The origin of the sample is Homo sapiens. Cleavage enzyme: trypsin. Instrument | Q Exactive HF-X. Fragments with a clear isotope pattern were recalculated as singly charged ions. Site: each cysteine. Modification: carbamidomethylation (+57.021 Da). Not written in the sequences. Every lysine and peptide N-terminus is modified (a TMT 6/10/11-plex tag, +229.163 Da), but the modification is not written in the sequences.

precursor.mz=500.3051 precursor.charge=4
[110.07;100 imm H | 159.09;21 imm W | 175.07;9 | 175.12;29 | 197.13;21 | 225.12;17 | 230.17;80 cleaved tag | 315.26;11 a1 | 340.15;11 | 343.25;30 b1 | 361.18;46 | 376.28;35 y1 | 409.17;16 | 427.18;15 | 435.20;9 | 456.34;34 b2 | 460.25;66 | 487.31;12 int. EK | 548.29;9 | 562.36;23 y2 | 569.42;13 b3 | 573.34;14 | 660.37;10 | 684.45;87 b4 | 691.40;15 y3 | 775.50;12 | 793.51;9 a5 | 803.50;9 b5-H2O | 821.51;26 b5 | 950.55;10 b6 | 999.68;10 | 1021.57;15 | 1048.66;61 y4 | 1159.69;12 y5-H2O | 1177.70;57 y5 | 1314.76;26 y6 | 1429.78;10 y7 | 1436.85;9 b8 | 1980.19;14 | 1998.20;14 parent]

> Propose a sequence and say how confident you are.
#1 ILLDHEKEWK	near certain